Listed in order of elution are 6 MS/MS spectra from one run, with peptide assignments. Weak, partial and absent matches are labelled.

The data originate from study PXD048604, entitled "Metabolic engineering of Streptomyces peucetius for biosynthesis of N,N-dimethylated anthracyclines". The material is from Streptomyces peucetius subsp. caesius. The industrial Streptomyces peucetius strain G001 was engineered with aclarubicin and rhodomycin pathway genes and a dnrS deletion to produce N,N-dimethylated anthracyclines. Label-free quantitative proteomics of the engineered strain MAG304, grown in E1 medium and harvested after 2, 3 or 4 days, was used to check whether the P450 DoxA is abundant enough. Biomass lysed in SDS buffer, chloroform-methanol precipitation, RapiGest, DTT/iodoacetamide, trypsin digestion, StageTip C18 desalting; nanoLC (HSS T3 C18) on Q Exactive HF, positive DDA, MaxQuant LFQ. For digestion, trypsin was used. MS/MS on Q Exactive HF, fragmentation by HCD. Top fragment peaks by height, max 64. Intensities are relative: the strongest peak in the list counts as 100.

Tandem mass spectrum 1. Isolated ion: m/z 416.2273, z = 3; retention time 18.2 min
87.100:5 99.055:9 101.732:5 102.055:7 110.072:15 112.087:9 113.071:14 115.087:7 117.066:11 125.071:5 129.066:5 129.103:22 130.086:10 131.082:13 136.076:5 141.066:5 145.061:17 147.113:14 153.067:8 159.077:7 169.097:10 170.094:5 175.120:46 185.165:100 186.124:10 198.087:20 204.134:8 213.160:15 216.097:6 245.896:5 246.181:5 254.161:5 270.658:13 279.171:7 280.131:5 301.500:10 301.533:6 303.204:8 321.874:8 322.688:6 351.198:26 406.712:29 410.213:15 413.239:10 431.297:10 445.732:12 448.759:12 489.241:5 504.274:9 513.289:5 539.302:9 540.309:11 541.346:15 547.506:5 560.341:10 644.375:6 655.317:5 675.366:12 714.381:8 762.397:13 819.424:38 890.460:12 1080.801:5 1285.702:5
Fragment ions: {"147.113": "y1 +K", "246.181": "y2 +V", "431.297": "y3 +K[Carbamidomethyl]", "560.341": "y4 +E", "675.366": "y5 +D", "762.397": "y6 +S", "819.424": "y7 +G", "410.213": "y7++", "890.460": "y8 +A", "445.732": "y8++", "213.160": "b2 +VI", "129.103": "y1-H2O", "130.086": "y1-NH3", "185.165": "a2", "198.087": "int. GSA-H2O", "216.097": "int. GSA", "102.055": "Imm-E"}
Match: VIGSAGSDEK[Carbamidomethyl]VK
Posterior probability: 70%

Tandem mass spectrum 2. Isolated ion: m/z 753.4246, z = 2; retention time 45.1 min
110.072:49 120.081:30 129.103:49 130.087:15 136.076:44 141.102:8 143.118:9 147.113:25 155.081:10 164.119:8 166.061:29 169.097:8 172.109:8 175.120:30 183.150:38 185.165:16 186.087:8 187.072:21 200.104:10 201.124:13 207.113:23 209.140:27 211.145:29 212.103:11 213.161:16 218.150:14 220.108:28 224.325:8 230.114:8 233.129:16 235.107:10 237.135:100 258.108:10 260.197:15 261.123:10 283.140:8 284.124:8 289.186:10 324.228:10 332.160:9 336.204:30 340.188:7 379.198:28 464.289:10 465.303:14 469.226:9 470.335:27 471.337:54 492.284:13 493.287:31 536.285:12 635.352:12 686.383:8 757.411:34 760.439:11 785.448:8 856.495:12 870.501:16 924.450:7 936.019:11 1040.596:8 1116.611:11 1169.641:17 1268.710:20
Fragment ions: {"147.113": "y1 +K", "218.150": "y2 +A", "289.186": "y3 +A", "757.411": "y7", "870.501": "y8 +L", "1040.596": "y10 +AV", "1169.641": "y11 +E", "1268.710": "y12 +V", "237.135": "b2 +VH", "336.204": "b3 +V", "536.285": "b5 +EA", "635.352": "b6 +V", "129.103": "y1-H2O", "130.087": "y1-NH3", "201.124": "y2-NH3", "209.140": "a2", "324.228": "int. LPL", "340.188": "int. PLE", "110.072": "Imm-H"}
Match: VHVEAVLPLEEAAK selected as M+1
Posterior probability: 99%

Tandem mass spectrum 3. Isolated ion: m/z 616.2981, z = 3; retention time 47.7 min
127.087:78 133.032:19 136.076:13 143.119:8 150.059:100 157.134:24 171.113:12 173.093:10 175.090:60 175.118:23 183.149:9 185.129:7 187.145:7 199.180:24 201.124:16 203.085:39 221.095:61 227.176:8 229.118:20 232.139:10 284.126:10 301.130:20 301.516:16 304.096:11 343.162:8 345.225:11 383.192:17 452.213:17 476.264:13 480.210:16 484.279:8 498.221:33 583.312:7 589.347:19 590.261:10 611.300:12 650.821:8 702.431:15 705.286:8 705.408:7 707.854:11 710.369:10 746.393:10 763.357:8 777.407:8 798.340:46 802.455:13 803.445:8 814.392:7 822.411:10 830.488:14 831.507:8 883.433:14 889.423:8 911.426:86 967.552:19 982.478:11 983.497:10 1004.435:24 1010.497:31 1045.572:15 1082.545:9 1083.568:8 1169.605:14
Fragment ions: {"175.118": "y1 +R", "232.139": "y2 +G", "345.225": "y3 +L", "476.264": "y4 +M", "589.347": "y5 +L", "702.431": "y6 +I", "830.488": "y7 +Q", "967.552": "y8 +H", "484.279": "y8++", "1169.605": "y10 +SD", "650.821": "y11++ +M", "203.085": "b2 +AM", "175.090": "a2"}
Match: AMVEN[Deamidated]MSDHQILMLGR selected as M+1
Posterior probability: 50%
Could also be: AMVENMSDHQILMLGR selected as M+2 (40%)
Either deamidation, or the instrument picked a heavier isotope.

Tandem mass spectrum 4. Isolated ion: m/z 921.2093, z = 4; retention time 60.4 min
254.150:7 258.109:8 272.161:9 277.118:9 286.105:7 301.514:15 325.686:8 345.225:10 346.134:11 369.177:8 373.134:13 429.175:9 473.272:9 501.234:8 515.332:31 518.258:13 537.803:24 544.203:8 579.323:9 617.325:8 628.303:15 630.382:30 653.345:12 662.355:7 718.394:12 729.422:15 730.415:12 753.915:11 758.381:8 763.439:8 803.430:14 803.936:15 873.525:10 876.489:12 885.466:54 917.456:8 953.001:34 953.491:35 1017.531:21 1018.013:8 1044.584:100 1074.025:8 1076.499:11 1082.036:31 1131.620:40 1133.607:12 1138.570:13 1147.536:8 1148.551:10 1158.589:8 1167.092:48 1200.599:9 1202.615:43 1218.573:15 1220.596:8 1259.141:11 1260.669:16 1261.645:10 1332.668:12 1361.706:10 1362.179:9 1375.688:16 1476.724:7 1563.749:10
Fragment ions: {"630.382": "y6", "873.525": "y8 +KD", "718.394": "y12++", "753.915": "y13++ +A", "803.430": "y14++ +V", "953.001": "y17++ +PSD", "1017.531": "y18++ +E", "1082.036": "y19++ +E", "1138.570": "y20++ +I", "1167.092": "y21++ +G", "1202.615": "y22++ +A", "1259.141": "y23++ +L", "1332.668": "y24++ +F", "272.161": "b3 +SLA", "1133.607": "y10-H2O", "1158.589": "y21-NH3++", "254.150": "b3-H2O", "369.177": "b4-H2O", "258.109": "int. ADA", "373.134": "int. ADAD", "803.936": "y14++ iso1"}
Match: SLADADAAASSGFLAGIEEPSDVAQRYDKDIALASR selected as M+1
Posterior probability: 90%

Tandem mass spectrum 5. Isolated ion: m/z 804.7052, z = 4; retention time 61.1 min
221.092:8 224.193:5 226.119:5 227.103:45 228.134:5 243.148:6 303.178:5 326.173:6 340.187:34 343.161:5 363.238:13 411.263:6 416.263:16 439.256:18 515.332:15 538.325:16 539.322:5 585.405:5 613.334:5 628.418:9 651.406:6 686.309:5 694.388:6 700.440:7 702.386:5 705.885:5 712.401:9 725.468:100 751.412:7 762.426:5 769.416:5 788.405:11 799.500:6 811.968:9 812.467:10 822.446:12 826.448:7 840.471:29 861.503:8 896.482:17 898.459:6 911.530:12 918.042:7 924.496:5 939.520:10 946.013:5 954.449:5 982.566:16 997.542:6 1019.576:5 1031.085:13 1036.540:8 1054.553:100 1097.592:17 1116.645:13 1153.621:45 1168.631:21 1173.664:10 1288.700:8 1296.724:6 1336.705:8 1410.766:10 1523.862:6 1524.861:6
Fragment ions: {"303.178": "y2 +QR", "416.263": "y3 +L", "515.332": "y4 +V", "628.418": "y5 +L", "725.468": "y6 +P", "363.238": "y6++", "911.530": "y8 +AD", "982.566": "y9 +A", "1097.592": "y10 +D", "1168.631": "y11 +A", "1296.724": "y12 +K", "1410.766": "y13 +N", "705.885": "y13++", "1523.862": "y14 +I", "762.426": "y14++", "811.968": "y15++ +V", "861.503": "y16++ +V", "918.042": "y17++ +I", "1031.085": "y19++ +PE", "613.334": "b5", "712.401": "b6 +V", "769.416": "b7 +G", "840.471": "b8 +A", "939.520": "b9 +V", "1054.553": "b10 +D", "1153.621": "b11 +V", "694.388": "b6-H2O", "751.412": "b7-H2O", "822.446": "b8-H2O", "1036.540": "b10-H2O", "812.467": "a8", "227.103": "int. PE", "228.134": "int. IN", "243.148": "int. NK", "326.173": "int. VPE", "340.187": "int. PEI", "343.161": "int. DVGA", "439.256": "int. VPEI", "538.325": "int. PEIVV", "651.406": "int. PEIVVI", "1524.861": "y14 iso1"}
Match: EVIRDVGAVDVPEIVVINKADAADPLVLQR selected as M+2
Posterior probability: 99%

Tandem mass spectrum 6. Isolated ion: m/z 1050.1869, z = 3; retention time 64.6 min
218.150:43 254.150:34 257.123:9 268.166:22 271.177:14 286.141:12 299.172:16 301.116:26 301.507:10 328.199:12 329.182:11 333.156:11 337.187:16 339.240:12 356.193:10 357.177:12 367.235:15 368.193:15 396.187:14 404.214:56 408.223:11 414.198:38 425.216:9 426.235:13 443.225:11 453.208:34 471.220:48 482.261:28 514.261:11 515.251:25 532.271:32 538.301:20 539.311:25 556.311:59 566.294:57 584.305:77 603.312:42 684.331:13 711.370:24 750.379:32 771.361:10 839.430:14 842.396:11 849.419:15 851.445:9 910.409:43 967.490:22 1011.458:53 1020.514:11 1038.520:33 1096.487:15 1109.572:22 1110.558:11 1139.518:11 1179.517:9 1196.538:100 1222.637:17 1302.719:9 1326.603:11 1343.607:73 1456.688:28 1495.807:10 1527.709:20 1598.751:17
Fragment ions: {"849.419": "y6", "425.216": "y6++", "1096.487": "y8 +C[Carbamidomethyl]S", "711.370": "b14-NH3++", "839.430": "b17-H2O++"}
Match: AC[Carbamidomethyl]RIPLVSNVSGALADAEQVC[Carbamidomethyl]SPEYWVR selected as M+1
Posterior probability: 45%